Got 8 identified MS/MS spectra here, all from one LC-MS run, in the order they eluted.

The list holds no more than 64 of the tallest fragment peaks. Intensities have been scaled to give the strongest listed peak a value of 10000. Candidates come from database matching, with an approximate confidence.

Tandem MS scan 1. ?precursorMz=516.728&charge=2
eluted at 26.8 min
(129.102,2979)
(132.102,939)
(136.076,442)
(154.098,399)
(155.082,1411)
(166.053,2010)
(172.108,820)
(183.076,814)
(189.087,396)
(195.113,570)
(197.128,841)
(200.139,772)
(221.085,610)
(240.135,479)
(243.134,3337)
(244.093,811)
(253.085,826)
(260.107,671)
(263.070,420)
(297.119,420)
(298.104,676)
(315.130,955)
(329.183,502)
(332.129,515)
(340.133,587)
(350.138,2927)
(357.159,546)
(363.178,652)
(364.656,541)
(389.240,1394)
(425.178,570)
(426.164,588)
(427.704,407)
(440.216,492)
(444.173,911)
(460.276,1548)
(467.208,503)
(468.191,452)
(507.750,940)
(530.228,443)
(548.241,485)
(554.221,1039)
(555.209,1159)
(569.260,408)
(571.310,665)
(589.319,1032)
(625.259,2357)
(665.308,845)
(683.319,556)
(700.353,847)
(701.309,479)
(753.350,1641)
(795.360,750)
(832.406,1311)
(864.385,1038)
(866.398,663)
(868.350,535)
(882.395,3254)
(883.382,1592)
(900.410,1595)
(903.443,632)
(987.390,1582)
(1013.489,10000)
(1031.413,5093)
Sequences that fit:
1. QPMQPTPSM[Oxidation] (90%)
Matched intensity: 15% | Bonds covered: 5 of 8 | Order not fixed by the main ion series: Q1-M3, P5-T6
Assignments: 166.053 [y1]; 253.085 [y2]; 350.138 [y3]; 548.241 [y5]; 357.159 [b3]; 683.319 [b6]; 189.087 [y2-CH4SO]; 332.129 [y3-H2O]; 530.228 [y5-H2O]; 340.133 [b3-NH3]; 467.208 [b4-H2O]; 468.191 [b4-NH3]; 665.308 [b6-H2O]

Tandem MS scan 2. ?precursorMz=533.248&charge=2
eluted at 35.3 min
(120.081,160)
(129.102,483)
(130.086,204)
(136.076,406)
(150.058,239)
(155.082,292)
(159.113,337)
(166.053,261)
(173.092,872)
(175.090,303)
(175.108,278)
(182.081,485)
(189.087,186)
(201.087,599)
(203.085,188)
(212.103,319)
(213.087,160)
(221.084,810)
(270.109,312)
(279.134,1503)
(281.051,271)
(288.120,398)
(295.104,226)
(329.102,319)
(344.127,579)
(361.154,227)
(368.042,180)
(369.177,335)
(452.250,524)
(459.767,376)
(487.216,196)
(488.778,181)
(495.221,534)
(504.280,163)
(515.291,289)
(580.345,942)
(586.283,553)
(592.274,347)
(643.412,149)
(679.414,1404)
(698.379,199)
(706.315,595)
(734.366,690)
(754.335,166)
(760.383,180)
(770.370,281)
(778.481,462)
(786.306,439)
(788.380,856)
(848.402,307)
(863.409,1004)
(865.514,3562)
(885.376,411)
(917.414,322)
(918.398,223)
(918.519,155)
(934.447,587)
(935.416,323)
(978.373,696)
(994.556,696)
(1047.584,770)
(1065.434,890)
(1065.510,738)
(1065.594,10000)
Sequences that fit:
1. MAETEERSL (90%)
Matched intensity: 8% | Bonds covered: 4 of 8 | Order not fixed by the main ion series: T4-E5, E6-L9
Assignments: 504.280 [y4]; 734.366 [y6]; 863.409 [y7]; 934.447 [y8]; 203.085 [b2]; 917.414 [y8-NH3]; 175.090 [a2]
Likely interfering peptide: AESVVKKTGF, charge 2, m/z 533.30; its peaks: 201.087 [b2]; 288.120 [b3]; 452.250 [y4]; 580.345 [y5]; 679.414 [y6]; 778.481 [y7]; 865.514 [y8]; 994.556 [y9]

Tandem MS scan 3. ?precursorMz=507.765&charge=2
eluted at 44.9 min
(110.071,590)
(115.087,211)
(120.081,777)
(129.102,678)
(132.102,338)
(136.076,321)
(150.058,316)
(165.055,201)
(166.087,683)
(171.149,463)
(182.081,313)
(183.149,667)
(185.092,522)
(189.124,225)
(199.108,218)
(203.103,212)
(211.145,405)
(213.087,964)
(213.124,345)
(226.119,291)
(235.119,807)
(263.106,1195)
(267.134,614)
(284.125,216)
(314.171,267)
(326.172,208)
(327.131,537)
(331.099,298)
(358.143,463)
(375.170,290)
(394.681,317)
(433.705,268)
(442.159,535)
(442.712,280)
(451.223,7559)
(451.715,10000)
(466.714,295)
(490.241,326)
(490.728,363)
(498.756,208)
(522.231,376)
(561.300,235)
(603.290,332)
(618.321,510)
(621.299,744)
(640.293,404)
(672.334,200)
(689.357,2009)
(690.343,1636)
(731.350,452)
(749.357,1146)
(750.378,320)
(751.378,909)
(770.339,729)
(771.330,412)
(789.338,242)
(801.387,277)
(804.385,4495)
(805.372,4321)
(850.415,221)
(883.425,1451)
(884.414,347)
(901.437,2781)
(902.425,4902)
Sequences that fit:
1. LPDANRDTL (99%)
Matched intensity: 35% | Bonds covered: 5 of 8 | Order not fixed by the main ion series: N5-T8
Assignments: 132.102 [y1]; 618.321 [y5]; 689.357 [y6]; 804.385 [y7]; 901.437 [y8]; 451.223 [y8^2]; 211.145 [b2]; 326.172 [b3]; 883.425 [b8]; 672.334 [y6-NH3]; 884.414 [y8-NH3]; 442.712 [y8-NH3^2]; 433.705 [b8-NH3^2]; 183.149 [a2]; 498.756 [p-H2O^2]; 284.125 [internal-PDA]
Likely interfering peptide: LPDERESGL, charge 2, m/z 508.26; its peaks: 189.124 [y2]; 561.300 [y5]; 690.343 [y6]; 805.372 [y7]; 902.425 [y8]

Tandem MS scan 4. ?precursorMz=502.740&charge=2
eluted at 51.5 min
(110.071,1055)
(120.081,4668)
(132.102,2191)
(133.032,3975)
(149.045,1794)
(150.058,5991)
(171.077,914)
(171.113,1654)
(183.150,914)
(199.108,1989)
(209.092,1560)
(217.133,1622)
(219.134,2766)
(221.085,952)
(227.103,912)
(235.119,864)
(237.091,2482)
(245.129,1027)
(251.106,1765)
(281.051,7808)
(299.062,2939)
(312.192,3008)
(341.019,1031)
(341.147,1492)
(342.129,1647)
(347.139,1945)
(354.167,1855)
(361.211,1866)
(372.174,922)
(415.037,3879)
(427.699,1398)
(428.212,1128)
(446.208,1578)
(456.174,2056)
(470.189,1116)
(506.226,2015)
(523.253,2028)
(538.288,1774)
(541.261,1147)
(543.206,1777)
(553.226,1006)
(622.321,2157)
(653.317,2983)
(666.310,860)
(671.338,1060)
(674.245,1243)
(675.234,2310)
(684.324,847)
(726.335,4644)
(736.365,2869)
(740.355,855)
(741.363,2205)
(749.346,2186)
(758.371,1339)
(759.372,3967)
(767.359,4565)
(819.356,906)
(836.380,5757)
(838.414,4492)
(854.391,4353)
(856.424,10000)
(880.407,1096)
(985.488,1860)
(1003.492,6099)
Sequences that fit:
1. QPESVVNTM (90%)
Matched intensity: 14% | Bonds covered: 3 of 8 | Order not fixed by the main ion series: Q1-V5, V6-N7
Assignments: 150.058 [y1]; 251.106 [y2]; 541.261 [b5]; 347.139 [y3-H2O]; 446.208 [y4-H2O]; 209.092 [b2-NH3]; 523.253 [b5-H2O]; 622.321 [b6-H2O]; 736.365 [b7-H2O]
Likely interfering peptide: TPLPEDNSM, charge 2, m/z 502.22; its peaks: 199.108 [b2]; 237.091 [y2]; 312.192 [b3]; 538.288 [b5]; 653.317 [b6]; 767.359 [b7]; 854.391 [b8]

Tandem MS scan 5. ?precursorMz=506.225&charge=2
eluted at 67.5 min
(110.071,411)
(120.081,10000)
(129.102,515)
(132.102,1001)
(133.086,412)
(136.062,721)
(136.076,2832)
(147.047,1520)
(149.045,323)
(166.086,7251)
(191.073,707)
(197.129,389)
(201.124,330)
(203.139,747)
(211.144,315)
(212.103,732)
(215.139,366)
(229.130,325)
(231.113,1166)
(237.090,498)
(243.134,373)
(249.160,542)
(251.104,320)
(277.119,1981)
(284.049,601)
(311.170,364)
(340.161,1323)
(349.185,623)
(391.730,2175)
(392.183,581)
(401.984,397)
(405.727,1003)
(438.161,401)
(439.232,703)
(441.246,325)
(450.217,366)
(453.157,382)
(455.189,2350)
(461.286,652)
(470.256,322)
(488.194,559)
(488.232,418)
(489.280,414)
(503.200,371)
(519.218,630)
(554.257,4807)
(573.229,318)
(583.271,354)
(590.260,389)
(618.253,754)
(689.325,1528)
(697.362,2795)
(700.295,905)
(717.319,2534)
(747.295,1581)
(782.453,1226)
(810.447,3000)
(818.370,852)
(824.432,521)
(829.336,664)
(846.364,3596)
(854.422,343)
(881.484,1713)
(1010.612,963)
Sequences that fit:
1. VPNQDYEF (99%)
Matched intensity: 58% | Bonds covered: 6 of 7 | Order not fixed by the main ion series: V1-P2
Assignments: 166.086 [y1]; 197.129 [b2]; 311.170 [b3]; 439.232 [b4]; 554.257 [b5]; 717.319 [b6]; 846.364 [b7]; 277.119 [y2-H2O]; 700.295 [b6-NH3]; 829.336 [b7-NH3]; 689.325 [a6]; 818.370 [a7]; 212.103 [internal-PN]; 340.161 [internal-PNQ]; 455.189 [internal-PNQD]; 618.253 [internal-PNQDY]; 747.295 [internal-PNQDYE]; 120.081 [imm F]; 136.076 [imm Y]

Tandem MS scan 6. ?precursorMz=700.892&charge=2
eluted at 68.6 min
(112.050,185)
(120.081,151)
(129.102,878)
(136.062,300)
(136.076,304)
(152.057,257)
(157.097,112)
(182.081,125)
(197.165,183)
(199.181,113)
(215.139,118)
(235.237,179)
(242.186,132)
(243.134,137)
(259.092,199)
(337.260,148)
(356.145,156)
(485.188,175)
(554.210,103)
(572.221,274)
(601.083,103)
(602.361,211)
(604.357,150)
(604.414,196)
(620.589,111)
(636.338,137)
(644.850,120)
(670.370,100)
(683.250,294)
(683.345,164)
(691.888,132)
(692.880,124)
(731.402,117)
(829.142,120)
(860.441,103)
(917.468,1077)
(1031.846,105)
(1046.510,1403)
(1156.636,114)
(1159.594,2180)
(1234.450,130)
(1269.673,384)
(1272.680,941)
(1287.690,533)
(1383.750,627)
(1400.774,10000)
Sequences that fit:
1. KLLEGEESRINL (99%)
Matched intensity: 71% | Bonds covered: 8 of 11 | Order not fixed by the main ion series: S8-N11
Assignments: 602.361 [y5]; 731.402 [y6]; 860.441 [y7]; 917.468 [y8]; 1046.510 [y9]; 1159.594 [y10]; 1272.680 [y11]; 242.186 [b2]; 670.370 [b6]; 1269.673 [b11]; 337.260 [b3-H2O]; 691.888 [p-H2O^2]; 1400.774 [p]

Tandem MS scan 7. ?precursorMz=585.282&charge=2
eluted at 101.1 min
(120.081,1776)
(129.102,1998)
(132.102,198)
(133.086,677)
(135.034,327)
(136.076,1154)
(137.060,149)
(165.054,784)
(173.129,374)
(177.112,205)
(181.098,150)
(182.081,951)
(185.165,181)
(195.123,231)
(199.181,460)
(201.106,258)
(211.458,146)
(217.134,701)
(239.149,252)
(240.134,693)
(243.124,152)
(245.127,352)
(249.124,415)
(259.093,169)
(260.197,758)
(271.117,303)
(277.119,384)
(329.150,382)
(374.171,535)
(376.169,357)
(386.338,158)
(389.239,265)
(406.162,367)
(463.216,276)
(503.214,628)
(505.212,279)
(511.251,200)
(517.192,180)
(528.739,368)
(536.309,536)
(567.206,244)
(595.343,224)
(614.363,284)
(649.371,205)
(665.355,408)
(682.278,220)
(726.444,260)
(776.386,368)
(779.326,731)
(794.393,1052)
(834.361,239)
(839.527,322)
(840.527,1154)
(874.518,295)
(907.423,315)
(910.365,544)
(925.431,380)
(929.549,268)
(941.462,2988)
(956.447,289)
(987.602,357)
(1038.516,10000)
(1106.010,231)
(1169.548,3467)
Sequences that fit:
1. MPFEEFEKL (99%)
Matched intensity: 64% | Bonds covered: 8 of 8 | Order not fixed by the main ion series: none
Assignments: 132.102 [y1]; 260.197 [y2]; 389.239 [y3]; 536.309 [y4]; 665.355 [y5]; 794.393 [y6]; 941.462 [y7]; 1038.516 [y8]; 376.169 [b3]; 505.212 [b4]; 910.365 [b7]; 776.386 [y6-H2O]; 511.251 [y8-NH3^2]; 201.106 [a2]; 1169.548 [p]; 217.134 [internal-PF-CO]; 245.127 [internal-PF]; 249.124 [internal-FE-CO]; 259.093 [internal-EE]; 277.119 [internal-FE]; 374.171 [internal-PFE]; 406.162 [internal-FEE]; 503.214 [internal-PFEE]; 779.326 [internal-PFEEFE]; 120.081 [imm F]

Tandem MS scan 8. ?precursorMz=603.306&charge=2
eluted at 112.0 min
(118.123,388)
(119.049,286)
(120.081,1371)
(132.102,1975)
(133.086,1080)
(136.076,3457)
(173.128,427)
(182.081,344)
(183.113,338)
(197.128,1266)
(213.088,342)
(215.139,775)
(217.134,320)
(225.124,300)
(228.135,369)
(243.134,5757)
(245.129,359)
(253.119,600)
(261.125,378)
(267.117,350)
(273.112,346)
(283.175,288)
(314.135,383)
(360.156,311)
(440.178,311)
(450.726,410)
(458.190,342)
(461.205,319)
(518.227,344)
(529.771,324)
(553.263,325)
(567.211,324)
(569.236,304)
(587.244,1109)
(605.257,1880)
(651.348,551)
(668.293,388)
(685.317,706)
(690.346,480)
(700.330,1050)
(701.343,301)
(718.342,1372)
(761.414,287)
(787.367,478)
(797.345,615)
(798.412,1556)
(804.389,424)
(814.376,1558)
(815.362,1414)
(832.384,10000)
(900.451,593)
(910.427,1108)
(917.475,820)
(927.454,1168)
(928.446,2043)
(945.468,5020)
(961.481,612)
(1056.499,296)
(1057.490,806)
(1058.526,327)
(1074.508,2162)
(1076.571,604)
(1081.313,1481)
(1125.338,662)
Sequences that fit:
1. FPDTGSLNLEL (98%)
Matched intensity: 67% | Bonds covered: 9 of 10 | Order not fixed by the main ion series: F1-P2
Assignments: 132.102 [y1]; 961.481 [y9]; 245.129 [b2]; 360.156 [b3]; 461.205 [b4]; 518.227 [b5]; 605.257 [b6]; 718.342 [b7]; 832.384 [b8]; 945.468 [b9]; 1074.508 [b10]; 243.134 [y2-H2O]; 587.244 [b6-H2O]; 700.330 [b7-H2O]; 814.376 [b8-H2O]; 815.362 [b8-NH3]; 927.454 [b9-H2O]; 928.446 [b9-NH3]; 1056.499 [b10-H2O]; 1057.490 [b10-NH3]; 217.134 [a2]; 690.346 [a7]; 804.389 [a8]; 917.475 [a9]; 213.088 [internal-PD]; 228.135 [internal-LN]; 314.135 [internal-PDT]; 458.190 [internal-PDTGS]; 120.081 [imm F]

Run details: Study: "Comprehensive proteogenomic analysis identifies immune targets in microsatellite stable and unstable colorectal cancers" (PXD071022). Sample species: Homo sapiens. Experimental condition: material: primary tumor tissue (rectum); clinical group: rectum adenocarcinoma; extract: HLA class I peptides (W6/32 immunoprecipitation). The spectra come from peptides that were not subjected to protease digestion. Spectrometer: Orbitrap Ascend.